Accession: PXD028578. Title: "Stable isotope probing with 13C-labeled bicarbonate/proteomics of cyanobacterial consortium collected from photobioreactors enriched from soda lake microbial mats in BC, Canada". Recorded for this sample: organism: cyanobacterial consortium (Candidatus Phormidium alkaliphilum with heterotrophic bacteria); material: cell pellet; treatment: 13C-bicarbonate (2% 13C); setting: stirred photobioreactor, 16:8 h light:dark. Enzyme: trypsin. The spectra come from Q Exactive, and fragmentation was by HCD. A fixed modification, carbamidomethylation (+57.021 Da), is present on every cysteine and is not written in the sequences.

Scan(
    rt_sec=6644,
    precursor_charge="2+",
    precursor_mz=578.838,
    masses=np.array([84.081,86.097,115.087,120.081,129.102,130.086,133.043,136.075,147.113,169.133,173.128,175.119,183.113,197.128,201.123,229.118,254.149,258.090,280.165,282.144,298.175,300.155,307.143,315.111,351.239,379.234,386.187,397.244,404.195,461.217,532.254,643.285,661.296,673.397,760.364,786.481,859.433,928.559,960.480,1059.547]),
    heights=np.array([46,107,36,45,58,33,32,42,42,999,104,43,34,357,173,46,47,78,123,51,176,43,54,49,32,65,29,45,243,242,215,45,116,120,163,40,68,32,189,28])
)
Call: EVAAIGLTVQR
Reliability: 90%
Modifications: none
Molecular formula: C50H89N15O16
Calculated mass: 1155.6612 Da
Backbone bonds with an ion: 5 of 10
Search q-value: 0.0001
Stretches of unproven order: E1-V2, G6-Q10
Ions assigned:
175.12: y(1) +R
673.40: y(6)
786.48: y(7) +I
928.56: y(9) +AA
229.12: b(2) +EV
300.16: b(3) +A
282.14: b(3)-H2O
201.12: a(2)
86.10: imm L/I